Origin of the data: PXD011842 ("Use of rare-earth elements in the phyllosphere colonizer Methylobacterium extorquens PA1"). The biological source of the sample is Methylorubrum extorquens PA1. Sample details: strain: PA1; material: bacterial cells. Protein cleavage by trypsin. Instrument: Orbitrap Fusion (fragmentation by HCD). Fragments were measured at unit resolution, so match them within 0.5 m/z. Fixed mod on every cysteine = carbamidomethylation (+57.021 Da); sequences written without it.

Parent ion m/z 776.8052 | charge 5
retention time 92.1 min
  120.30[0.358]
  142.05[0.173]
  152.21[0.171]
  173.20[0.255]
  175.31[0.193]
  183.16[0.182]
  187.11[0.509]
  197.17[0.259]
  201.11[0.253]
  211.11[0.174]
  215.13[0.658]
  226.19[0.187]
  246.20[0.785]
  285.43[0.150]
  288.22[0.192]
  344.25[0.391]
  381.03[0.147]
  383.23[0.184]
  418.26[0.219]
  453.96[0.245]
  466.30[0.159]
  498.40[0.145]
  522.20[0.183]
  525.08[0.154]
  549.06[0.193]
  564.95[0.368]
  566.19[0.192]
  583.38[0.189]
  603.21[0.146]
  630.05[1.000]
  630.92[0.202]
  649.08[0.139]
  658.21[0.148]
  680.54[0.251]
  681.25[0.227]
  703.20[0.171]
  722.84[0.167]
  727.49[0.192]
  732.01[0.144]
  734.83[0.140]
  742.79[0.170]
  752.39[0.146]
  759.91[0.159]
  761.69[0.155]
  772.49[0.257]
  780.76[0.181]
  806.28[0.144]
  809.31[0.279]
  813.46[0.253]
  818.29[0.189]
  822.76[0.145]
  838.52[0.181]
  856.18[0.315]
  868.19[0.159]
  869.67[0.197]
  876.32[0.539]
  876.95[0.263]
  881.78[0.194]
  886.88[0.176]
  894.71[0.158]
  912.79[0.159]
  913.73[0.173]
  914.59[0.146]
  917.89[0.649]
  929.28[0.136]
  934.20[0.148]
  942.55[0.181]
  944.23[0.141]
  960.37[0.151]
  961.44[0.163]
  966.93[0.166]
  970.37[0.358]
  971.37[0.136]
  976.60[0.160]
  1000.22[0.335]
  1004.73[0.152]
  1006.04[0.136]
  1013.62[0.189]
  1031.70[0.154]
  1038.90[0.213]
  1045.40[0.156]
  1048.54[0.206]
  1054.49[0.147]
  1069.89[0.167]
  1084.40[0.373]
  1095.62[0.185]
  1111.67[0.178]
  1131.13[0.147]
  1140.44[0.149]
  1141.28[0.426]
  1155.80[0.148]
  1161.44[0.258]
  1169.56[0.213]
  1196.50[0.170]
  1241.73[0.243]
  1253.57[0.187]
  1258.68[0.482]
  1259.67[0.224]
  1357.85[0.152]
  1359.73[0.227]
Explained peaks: {"175.31": "y1", "246.20": "y2", "418.26": "y4", "603.21": "y6", "1048.54": "y10", "1258.68": "y12", "630.05": "y12++", "1359.73": "y13", "680.54": "y13++", "1000.22": "y29+++", "215.13": "b2", "1253.57": "b12", "970.37": "b18++", "1111.67": "b21++", "197.17": "b2-H2O", "752.39": "b7-H2O", "187.11": "a2", "344.25": "b3-H2O or y3-NH3", "1161.44": "y11 or b22++", "120.30": "immonium F", "1259.67": "y12 iso1"}
Peptide: LTFVN[Deamidated]GHLVASLSDLDRVPEGVTVTPLNEAMGKGDAR
Estimated confidence: probable
Molecular formula: C168H275N47O56S | Calculated mass: 3878.9837 Da | Precursor mass error: +1.5 ppm | Matched intensity: 32% | Backbone bonds with an ion: 12 of 36 | Residues whose order the peaks leave open: L1-T2, F3-L8, V9-L12, S13-V18, P19-G21, V22-V24, P26-L27, N28-M31, G32-K33, G34-D35